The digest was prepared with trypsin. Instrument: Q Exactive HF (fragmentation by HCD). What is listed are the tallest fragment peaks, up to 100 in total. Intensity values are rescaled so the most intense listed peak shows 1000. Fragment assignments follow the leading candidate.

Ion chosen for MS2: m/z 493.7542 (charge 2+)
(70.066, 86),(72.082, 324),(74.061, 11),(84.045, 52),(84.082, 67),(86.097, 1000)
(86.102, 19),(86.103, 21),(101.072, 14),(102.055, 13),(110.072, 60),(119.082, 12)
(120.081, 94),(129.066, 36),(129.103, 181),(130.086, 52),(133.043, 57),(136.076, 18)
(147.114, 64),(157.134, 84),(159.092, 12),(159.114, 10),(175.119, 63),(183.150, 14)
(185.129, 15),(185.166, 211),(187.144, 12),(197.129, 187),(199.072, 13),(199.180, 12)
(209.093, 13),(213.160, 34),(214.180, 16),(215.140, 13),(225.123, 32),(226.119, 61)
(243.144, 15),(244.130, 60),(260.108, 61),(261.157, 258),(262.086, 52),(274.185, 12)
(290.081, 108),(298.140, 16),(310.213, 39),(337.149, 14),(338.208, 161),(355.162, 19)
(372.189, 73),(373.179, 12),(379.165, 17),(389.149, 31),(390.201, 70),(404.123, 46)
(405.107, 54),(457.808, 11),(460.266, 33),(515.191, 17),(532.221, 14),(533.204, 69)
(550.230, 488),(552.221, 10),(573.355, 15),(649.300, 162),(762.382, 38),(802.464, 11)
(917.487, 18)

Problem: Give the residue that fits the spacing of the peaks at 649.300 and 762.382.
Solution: The match is leucine or isoleucine (L/I): gap 113.082, residue mass 113.084.

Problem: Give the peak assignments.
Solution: 72.082 -> immonium V, 84.045 -> a1, 84.082 -> immonium K-NH3, 86.097 -> immonium L/I, 101.072 -> immonium Q, 102.055 -> immonium E, 129.103 -> y1-H2O, 130.086 -> y1-NH3, 133.043 -> immonium C(cam), 147.114 -> y1, 185.166 -> LV-CO internal, 197.129 -> a2, 213.160 -> LV internal, 225.123 -> b2, 243.144 -> y2-H2O, 244.130 -> y2-NH3, 260.108 -> VC(cam) internal, 261.157 -> y2, 262.086 -> C(cam)E-CO internal, 290.081 -> C(cam)E internal, 310.213 -> a3, 338.208 -> b3, 372.189 -> y3-H2O, 389.149 -> VC(cam)E internal, 390.201 -> y3, 404.123 -> C(cam)EN internal, 532.221 -> y4-H2O, 533.204 -> y4-NH3, 550.230 -> y4, 649.300 -> y5, 762.382 -> y6

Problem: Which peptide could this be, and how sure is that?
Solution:
1. (pyro)-QILVC(cam)ENK - secure